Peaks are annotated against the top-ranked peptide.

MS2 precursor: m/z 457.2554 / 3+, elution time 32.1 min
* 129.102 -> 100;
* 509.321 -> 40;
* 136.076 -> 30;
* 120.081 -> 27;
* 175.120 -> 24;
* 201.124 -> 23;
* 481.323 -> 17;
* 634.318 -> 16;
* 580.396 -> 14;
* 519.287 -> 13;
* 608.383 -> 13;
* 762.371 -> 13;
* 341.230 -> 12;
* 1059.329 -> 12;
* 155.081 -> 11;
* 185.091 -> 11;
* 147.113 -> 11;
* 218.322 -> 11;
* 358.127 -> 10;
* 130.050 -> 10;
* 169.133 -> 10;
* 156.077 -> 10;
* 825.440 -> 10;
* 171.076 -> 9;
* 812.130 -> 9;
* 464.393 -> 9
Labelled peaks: y(1) 175.120; y(5) 519.287; y(6) 634.318; y(7) 762.371; b(3) 341.230; b(5) 509.321; b(6) 608.383; a(5) 481.323; a(6) 580.396
Candidate: RAIPAVQDTTAAR
Conf.: near certain
Modifications: none; Chemical formula: C57H100N20O19; Theoretical neutral mass: 1368.7474 Da; Precursor error: -2.2 ppm; Backbone bonds with an ion: 6 of 12; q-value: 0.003; Residues whose order the peaks leave open: R1-I3, P4-A5, T9-A12

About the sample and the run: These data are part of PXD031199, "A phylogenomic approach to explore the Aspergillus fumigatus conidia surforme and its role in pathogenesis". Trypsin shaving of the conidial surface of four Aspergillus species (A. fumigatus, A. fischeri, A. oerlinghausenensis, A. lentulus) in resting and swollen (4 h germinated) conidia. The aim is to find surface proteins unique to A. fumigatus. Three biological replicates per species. Recorded for this sample: material: conidial surface peptides (trypsin shaving); medium: potato dextrose agar. Peptides were produced with trypsin as the protease. Data acquired on Q Exactive HF.